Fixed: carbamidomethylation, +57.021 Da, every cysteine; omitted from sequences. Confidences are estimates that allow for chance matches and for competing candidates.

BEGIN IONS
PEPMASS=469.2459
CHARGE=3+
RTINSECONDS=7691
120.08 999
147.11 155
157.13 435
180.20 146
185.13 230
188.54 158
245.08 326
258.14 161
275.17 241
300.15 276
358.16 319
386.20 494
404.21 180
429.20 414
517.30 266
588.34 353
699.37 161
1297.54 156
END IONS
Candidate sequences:
1. ALDELFEAIEQK (confidence 99%)
Modifications: none | Formula: C63H100N14O22 | Matched intensity: 92% | Bond coverage: 8 of 11 | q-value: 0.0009 | From protein: Inverted formin-2 (INF2, Q27J81) | Protein positions: 878-889 | Neutral mass: 1404.716 Da | Order not fixed by the main ion series: A1-L2, L5-E7
Assignments: 120.08 Imm-F, 386.20 y3-H2O, 157.13 a2, 429.20 b4, 588.34 y5, 245.08 internal-DE, 358.16 internal-LDE, 300.15 b3, 517.30 y4, 275.17 y2, 185.13 b2, 404.21 y3, 258.14 y2-NH3, 699.37 y6-H2O, 147.11 y1

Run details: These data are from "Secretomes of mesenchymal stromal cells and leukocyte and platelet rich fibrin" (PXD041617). Sample origin: Homo sapiens. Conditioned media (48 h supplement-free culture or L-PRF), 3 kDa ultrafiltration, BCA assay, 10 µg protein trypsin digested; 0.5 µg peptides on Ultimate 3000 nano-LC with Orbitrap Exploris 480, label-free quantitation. Sample details: material: L-PRF conditioned medium; extract: conditioned medium, 3 kDa ultrafiltration. The protein sample was treated with trypsin for digestion. Fragmentation used: HCD.